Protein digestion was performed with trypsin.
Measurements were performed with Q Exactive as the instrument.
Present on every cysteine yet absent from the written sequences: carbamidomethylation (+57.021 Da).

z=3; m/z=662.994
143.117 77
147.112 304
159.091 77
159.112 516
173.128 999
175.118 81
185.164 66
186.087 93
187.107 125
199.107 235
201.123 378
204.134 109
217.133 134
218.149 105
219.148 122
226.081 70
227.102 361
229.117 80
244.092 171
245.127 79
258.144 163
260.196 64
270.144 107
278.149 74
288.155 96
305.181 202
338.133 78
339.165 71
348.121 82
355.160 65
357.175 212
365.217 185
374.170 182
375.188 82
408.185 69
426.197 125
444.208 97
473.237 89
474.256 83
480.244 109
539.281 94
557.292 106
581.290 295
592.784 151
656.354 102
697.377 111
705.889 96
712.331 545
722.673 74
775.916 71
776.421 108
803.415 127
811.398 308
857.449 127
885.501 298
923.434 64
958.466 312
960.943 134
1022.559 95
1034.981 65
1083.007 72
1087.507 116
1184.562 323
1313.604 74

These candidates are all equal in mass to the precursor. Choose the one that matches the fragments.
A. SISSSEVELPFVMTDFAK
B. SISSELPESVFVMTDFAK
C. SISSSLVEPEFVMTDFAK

It's C: SISSSLVEPEFVMTDFAK. For the b and y ions, the match counts are 11 for A, 11 for B and 16 for C.

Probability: 99%
Labelled peaks:
- 147.112: y1
- 218.149: y2
- 365.217: y3
- 480.244: y4
- 581.290: y5
- 712.331: y6
- 811.398: y7
- 958.466: y8
- 1087.507: y9
- 1184.562: y10
- 592.784: y10++
- 1313.604: y11
- 201.123: b2
- 288.155: b3
- 375.188: b4
- 803.415: b8
- 270.144: b3-H2O
- 357.175: b4-H2O
- 444.208: b5-H2O
- 557.292: b6-H2O
- 656.354: b7-H2O
- 173.128: a2
- 199.107: internal-EP-CO
- 227.102: internal-EP
- 229.117: internal-VE
- 348.121: internal-MTD
- 374.170: internal-PEF
- 473.237: internal-PEFV